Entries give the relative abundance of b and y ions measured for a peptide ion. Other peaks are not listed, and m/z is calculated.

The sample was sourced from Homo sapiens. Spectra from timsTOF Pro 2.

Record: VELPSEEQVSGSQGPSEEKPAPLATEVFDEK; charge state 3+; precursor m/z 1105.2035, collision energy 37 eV
229.118 = 783 (b2)
276.155 = 837 (y2)
538.251 = 486 (y4)
655.330 = 851 (b6)
784.372 = 742 (b7)
851.930 = 419 (y15++)
867.409 = 688 (y7)
912.431 = 459 (b8)
972.483 = 459 (y18++)
999.469 = 702 (b19++)
1011.499 = 149 (b9)
1036.513 = 770 (y19++)
1080.029 = 486 (y20++)
1083.513 = 904 (b21++)
1098.531 = 851 (b10)
1108.540 = 621 (y21++)
1152.056 = 999 (y22++)
1155.553 = 135 (b11)
1201.590 = 310 (y23++)
1242.585 = 135 (b12)
1265.619 = 621 (y24++)
1330.140 = 310 (y25++)
1370.643 = 891 (b13)

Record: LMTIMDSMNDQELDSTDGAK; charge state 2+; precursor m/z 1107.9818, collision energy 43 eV
346.180 = 963 (b3)
390.198 = 797 (y4)
459.264 = 761 (b4)
491.246 = 916 (y5)
578.278 = 666 (y6)
590.304 = 785 (b5)
693.305 = 999 (y7)
705.331 = 785 (b6)
792.363 = 285 (b7)
806.389 = 987 (y8)
923.404 = 511 (b8)
935.432 = 131 (y9)
1063.490 = 416 (y10)
1152.473 = 678 (b10)
1178.517 = 488 (y11)
1292.560 = 511 (y12)
1409.575 = 571 (b12)
1423.601 = 559 (y13)
1510.633 = 416 (y14)
1625.660 = 440 (y15)
1637.686 = 333 (b14)

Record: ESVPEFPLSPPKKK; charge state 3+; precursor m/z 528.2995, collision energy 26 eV
316.150 = 115 (b3)
403.303 = 34 (y3)
447.792 = 255 (y8++)
500.355 = 56 (y4)
521.326 = 193 (y9++)
542.246 = 145 (b5)
585.848 = 184 (y10++)
597.408 = 174 (y5)
634.374 = 999 (y11++)
683.908 = 313 (y12++)
684.440 = 198 (y6)
689.314 = 113 (b6)
727.424 = 24 (y13++)
786.367 = 83 (b7)
797.524 = 83 (y7)
894.577 = 176 (y8)
1041.646 = 51 (y9)
1170.688 = 113 (y10)

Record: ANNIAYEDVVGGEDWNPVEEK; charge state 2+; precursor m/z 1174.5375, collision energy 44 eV
276.155 = 376 (y2)
300.130 = 688 (b3)
405.198 = 493 (y3)
413.214 = 311 (b4)
504.266 = 337 (y4)
601.319 = 649 (y5)
647.315 = 337 (b6)
715.362 = 584 (y6)
776.357 = 714 (b7)
891.384 = 947 (b8)
901.441 = 143 (y7)
990.453 = 999 (b9)
1016.468 = 765 (y8)
1089.521 = 649 (b10)
1146.543 = 545 (b11)
1202.532 = 545 (y10)
1259.554 = 143 (y11)
1358.622 = 260 (y12)
1572.718 = 363 (y14)

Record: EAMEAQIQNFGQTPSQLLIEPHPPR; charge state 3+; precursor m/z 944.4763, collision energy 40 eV
253.645 = 760 (y4++)
272.172 = 798 (y2)
332.127 = 669 (b3)
369.224 = 651 (y3)
423.235 = 550 (y7++)
461.170 = 486 (b4)
479.777 = 999 (y8++)
532.207 = 834 (b5)
536.319 = 568 (y9++)
600.348 = 477 (y10++)
603.336 = 247 (y5)
660.266 = 605 (b6)
692.391 = 641 (y12++)
732.379 = 440 (y6)
742.915 = 578 (y13++)
773.350 = 972 (b7)
806.944 = 449 (y14++)
835.455 = 596 (y15++)
845.463 = 293 (y7)
901.408 = 458 (b8)
908.989 = 651 (y16++)
958.547 = 92 (y8)
966.010 = 568 (y17++)
1015.451 = 92 (b9)
1030.040 = 697 (y18++)
1071.631 = 202 (y9)
1086.582 = 953 (y19++)
1150.611 = 706 (y20++)
1162.520 = 92 (b10)
1186.130 = 504 (y21++)
1250.651 = 376 (y22++)
1316.171 = 825 (y23++)
1347.600 = 202 (b12)
1383.774 = 220 (y12)
1448.647 = 247 (b13)

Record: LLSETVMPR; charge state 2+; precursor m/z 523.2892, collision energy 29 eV
227.175 = 80 (b2)
272.172 = 134 (y2)
314.207 = 106 (b3)
403.212 = 395 (y3)
443.250 = 67 (b4)
502.281 = 194 (y4)
544.298 = 29 (b5)
603.328 = 209 (y5)
643.366 = 72 (b6)
732.371 = 233 (y6)
819.403 = 999 (y7)
932.487 = 94 (y8)

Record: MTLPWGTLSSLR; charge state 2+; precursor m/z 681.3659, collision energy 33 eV
233.095 = 529 (b2)
346.180 = 400 (b3)
443.232 = 259 (b4)
462.267 = 223 (y4)
575.351 = 570 (y5)
629.312 = 276 (b5)
676.399 = 370 (y6)
686.333 = 311 (b6)
733.420 = 905 (y7)
787.381 = 235 (b7)
919.500 = 540 (y8)
1016.552 = 999 (y9)
1129.636 = 182 (y10)
1230.684 = 188 (y11)

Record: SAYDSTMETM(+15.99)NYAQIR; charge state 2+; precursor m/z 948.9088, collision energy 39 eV
288.203 = 627 (y2)
322.140 = 480 (b3)
416.262 = 696 (y3)
437.167 = 441 (b4)
487.299 = 764 (y4)
524.199 = 705 (b5)
625.246 = 362 (b6)
650.362 = 676 (y5)
756.287 = 568 (b7)
764.405 = 539 (y6)
885.329 = 637 (b8)
911.440 = 480 (y7)
986.377 = 421 (b9)
1012.488 = 999 (y8)
1133.413 = 284 (b10)
1141.531 = 637 (y9)
1247.455 = 264 (b11)
1272.571 = 842 (y10)
1373.619 = 637 (y11)
1410.519 = 460 (b12)
1460.651 = 509 (y12)
1481.556 = 235 (b13)